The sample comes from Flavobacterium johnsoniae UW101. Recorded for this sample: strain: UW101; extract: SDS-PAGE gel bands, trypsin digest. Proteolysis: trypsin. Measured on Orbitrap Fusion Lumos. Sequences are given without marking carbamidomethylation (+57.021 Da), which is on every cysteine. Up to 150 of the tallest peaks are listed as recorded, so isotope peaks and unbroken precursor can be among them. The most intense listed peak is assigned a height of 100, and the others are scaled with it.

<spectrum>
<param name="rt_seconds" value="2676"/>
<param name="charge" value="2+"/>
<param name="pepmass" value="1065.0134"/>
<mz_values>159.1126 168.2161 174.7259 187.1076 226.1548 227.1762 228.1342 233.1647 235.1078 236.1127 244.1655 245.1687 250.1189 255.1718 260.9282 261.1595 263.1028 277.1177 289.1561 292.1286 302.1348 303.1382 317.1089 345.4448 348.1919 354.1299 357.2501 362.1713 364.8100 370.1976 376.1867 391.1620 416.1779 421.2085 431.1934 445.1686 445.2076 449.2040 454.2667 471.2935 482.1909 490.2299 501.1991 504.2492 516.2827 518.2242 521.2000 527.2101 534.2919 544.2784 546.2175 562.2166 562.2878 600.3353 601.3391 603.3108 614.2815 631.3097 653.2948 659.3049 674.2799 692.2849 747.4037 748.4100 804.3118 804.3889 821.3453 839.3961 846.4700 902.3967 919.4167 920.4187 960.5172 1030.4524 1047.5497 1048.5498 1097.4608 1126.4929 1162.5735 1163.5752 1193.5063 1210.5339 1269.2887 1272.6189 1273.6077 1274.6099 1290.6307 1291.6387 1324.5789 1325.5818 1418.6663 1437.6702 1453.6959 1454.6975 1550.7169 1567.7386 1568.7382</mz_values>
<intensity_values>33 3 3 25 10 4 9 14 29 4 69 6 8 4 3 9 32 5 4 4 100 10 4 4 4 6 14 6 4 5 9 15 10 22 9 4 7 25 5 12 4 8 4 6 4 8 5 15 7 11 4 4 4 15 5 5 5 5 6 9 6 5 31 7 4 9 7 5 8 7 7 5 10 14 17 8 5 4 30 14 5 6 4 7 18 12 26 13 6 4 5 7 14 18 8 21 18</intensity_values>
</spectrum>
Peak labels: 244.1655 y2 +PK, 357.2501 y3 +L, 471.2935 y4 +N, 600.3353 y5 +E, 747.4037 y6 +F, 846.4700 y7 +V, 960.5172 y8 +N, 1047.5497 y9 +S, 1162.5735 y10 +D, 1290.6307 y11 +Q, 1453.6959 y12 +Y, 1567.7386 y13 +N, 187.1076 b2 +SV, 302.1348 b3 +D, 449.2040 b4 +F, 562.2878 b5 +L, 839.3961 b7 +NY, 226.1548 y2-H2O, 454.2667 y4-NH3, 1272.6189 y11-H2O, 1273.6077 y11-NH3, 1550.7169 y13-NH3, 431.1934 b4-H2O, 544.2784 b5-H2O, 659.3049 b6-NH3, 159.1126 a2, 421.2085 a4, 534.2919 a5, 228.1342 LN internal, 233.1647 FL-CO internal, 235.1078 DF-CO internal, 261.1595 FL internal, 263.1028 DF internal, 277.1177 FE internal, 292.1286 YQ internal, 317.1089 DSN internal, 362.1713 VDF internal, 376.1867 DFL internal, 391.1620 FEN internal, 416.1779 DSNV internal, 445.1686 QDSN internal, 490.2299 DFLN internal, 504.2492 FENL internal, 521.2000 NYQD internal, 236.1127 DF-CO internal iso1, 245.1687 y2 iso1, 303.1382 b3 iso1, 601.3391 y5 iso1, 748.4100 y6 iso1, 1048.5498 y9 iso1, 1163.5752 y10 iso1, 1274.6099 y11-NH3 iso1, 1291.6387 y11 iso1, 1454.6975 y12 iso1, 1568.7382 y13 iso1
Possible peptides:
1. SVDFLNYQDSNVFENLPK 99%
Precursor error: +0.4 ppm; Matched intensity: 79%; Cleavages seen: 15 of 17; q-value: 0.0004; Neutral mass: 2128.012 Da; Specificity: one end was not made by the enzyme; Order taken from the database: S1-V2, P17-K18